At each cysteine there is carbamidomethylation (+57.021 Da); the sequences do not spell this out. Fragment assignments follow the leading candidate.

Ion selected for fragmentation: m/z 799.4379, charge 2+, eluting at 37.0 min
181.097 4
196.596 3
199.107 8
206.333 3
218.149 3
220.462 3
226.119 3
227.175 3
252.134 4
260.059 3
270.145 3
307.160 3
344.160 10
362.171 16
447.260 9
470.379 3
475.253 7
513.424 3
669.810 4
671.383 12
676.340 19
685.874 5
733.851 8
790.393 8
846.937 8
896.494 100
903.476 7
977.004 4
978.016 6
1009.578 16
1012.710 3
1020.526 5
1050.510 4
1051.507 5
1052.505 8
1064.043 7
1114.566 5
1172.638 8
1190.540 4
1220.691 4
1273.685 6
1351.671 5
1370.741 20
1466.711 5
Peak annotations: 181.097 internal-PT-H2O, 199.107 internal-PT, 226.119 internal-PQ, 344.160 internal-PTY-H2O, 362.171 internal-PTY, 475.253 internal-PTYL, 671.383 y6, 685.874 y12^2, 896.494 y8, 1009.578 y9, 1172.638 y10, 1273.685 y11, 1370.741 y12
Ranked matches:
#1 GAVPTYLPQPQATVR (confidence 0.90)
Theoretical neutral mass: 1596.8624 Da
Error: -0.7 ppm
Intensity explained: 57%
Backbone bonds with an ion: 6 of 14
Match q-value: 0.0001
From protein: Mitochondrial exoribonuclease II-like protein (CTHT_0059740, G0SEU5)
Protein positions: 774-788
Protein's organism: Chaetomium thermophilum
Order not fixed by the main ion series: G1-V3, P8-Q9, P10-R15

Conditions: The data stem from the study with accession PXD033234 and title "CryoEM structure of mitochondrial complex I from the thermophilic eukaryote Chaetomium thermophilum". Species sampled: Thermochaetoides thermophila. Recorded for this sample: material: purified mitochondrial complex I. The digest was prepared with trypsin. Instrument: Orbitrap Fusion Lumos (fragmentation by HCD).